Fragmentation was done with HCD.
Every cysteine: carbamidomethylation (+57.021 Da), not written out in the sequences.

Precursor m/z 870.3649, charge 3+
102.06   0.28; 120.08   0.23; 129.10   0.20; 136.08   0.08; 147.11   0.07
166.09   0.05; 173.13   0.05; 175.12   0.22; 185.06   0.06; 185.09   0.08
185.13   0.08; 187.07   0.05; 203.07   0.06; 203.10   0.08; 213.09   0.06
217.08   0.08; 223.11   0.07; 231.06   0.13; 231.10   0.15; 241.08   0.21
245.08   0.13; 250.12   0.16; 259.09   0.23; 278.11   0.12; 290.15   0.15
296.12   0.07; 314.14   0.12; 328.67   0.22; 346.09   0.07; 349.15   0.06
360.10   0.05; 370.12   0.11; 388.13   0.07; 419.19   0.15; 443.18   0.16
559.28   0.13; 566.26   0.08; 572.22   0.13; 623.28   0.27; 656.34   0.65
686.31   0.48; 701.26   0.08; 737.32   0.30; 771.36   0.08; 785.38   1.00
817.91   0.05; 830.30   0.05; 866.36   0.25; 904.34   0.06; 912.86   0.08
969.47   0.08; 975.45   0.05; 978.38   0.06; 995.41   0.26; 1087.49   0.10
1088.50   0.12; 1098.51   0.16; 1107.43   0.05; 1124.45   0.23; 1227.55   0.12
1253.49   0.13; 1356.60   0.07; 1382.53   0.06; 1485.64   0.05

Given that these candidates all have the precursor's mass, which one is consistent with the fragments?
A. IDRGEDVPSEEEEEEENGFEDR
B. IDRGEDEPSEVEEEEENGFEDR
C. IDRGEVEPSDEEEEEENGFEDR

Answer: A
b and y ions matched to peaks: 19 for A, 15 for B and 15 for C.

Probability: 99%
Assignments: 175.12 -> y1 +R, 290.15 -> y2 +D, 419.19 -> y3 +E, 566.26 -> y4 +F, 623.28 -> y5 +G, 737.32 -> y6 +N, 866.36 -> y7 +E, 995.41 -> y8 +E, 1124.45 -> y9 +E, 1253.49 -> y10 +E, 1382.53 -> y11 +E, 912.86 -> y15^2, 686.31 -> b6, 785.38 -> b7 +V, 969.47 -> b9 +PS, 1098.51 -> b10 +E, 1227.55 -> b11 +E, 1356.60 -> b12 +E, 1485.64 -> b13 +E, 978.38 -> y8-17, 1107.43 -> y9-17, 904.34 -> y15-17^2, 185.09 -> internal PS, 187.07 -> internal GE, 217.08 -> internal SE, 231.10 -> internal EE-28, 241.08 -> internal EE-18, 245.08 -> internal ED, 259.09 -> internal EE, 296.12 -> internal PSE-18, 314.14 -> internal PSE, 370.12 -> internal EEE-18, 388.13 -> internal EEE, 443.18 -> internal PSEE, 572.22 -> internal PSEEE, 701.26 -> internal PSEEEE, 102.06 -> imm(E), 120.08 -> imm(F)